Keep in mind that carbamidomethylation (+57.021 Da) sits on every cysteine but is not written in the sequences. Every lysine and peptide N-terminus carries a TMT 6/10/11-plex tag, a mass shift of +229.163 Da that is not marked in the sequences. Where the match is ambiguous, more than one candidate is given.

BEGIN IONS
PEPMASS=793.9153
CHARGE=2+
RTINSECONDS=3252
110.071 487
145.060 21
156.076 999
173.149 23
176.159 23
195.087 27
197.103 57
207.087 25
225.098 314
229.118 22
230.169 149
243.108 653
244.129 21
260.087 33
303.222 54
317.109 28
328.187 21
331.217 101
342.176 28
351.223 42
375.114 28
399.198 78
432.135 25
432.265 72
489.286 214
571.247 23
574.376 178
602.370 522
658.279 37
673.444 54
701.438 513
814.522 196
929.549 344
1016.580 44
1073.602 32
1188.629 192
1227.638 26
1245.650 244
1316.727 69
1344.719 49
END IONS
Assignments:
110.071,imm(H)
145.060,internal SG
156.076,y1
225.098,y2-H2O
229.118,internal LD
230.169,tag ion
243.108,y2
244.129,internal GVS
260.087,internal DSG
303.222,a1
317.109,internal SGDG
328.187,internal VLD
331.217,b1
342.176,y3
375.114,internal DSGD
399.198,y4
432.265,b2
489.286,b3
571.247,y6
574.376,a4
602.370,b4
658.279,y7
673.444,a5
701.438,b5
814.522,b6
929.549,b7
1016.580,b8
1073.602,b9
1188.629,b10
1227.638,b11-H2O
1245.650,b11
1316.727,a12
1344.719,b12
Peptide: TTGIVLDSGDGVSH [0.99]
Mods: only the fixed ones
Elemental formula: C64[13C]4H112N17[15N]O25
Precursor mass error: +0.6 ppm
Intensity explained: 96%
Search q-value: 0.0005
Observed mass: 1585.816 Da
Cleavage: one end was not made by the enzyme
Stretches of unproven order: none

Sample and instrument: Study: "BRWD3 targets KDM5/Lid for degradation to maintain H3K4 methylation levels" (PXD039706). The sample was sourced from Drosophila melanogaster. Recorded for this sample: material: embryos; time: 18-24 h after egg laying; extract: anti-HA immunoprecipitation; mixed conditions: BRWD3-HA IP and Oregon-R control IP, 3 replicates each. Proteins were cut into peptides with trypsin. Spectra from Orbitrap Fusion, fragmentation method HCD.